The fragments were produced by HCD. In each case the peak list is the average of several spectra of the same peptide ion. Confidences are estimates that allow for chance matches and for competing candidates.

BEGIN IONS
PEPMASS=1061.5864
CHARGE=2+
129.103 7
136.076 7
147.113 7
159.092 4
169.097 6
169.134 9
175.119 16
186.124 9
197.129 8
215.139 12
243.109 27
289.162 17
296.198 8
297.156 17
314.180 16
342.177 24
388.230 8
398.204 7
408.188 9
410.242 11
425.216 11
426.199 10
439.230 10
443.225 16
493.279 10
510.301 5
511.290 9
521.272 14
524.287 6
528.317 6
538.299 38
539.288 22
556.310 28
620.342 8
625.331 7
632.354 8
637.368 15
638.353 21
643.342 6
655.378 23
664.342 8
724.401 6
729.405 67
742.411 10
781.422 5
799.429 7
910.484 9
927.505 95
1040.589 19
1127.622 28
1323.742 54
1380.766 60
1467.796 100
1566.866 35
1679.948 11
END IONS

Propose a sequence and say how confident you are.
GANVTLVSGPVSLPTPPFVNR (prob. 99%)

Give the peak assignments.
169.134 [PV-CO internal] | 175.119 [y1] | 197.129 [PV internal] | 215.139 [TL internal] | 243.109 [b3] | 289.162 [y2] | 314.180 [a4] | 342.177 [b4] | 388.230 [y3] | 425.216 [b5-H2O] | 426.199 [b5-NH3] | 443.225 [b5] | 528.317 [a6] | 538.299 [b6-H2O] | 539.288 [b6-NH3] | 556.310 [b6] | 632.354 [y5] | 637.368 [b7-H2O] | 638.353 [b7-NH3] | 655.378 [b7] | 724.401 [b8-H2O] | 729.405 [y6] | 742.411 [b8] | 781.422 [b9-H2O] | 799.429 [b9] | 910.484 [y8-NH3] | 927.505 [y8] | 1040.589 [y9] | 1127.622 [y10] | 1323.742 [y12] | 1380.766 [y13] | 1467.796 [y14] | 1566.866 [y15] | 1679.948 [y16]

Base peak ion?
The ion y14 accounts for m/z 1467.796: the last 14 residues (SGPVSLPTPPFVNR), charge 1+.

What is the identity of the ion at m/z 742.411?
The peak at m/z 742.411 is b8: the first 8 residues (GANVTLVS), charge 1+.

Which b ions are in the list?
b3, b4, b5, b6, b7, b8 and b9.

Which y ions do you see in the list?
y1, y2, y3, y5, y6, y8, y9, y10, y12, y13, y14, y15 and y16.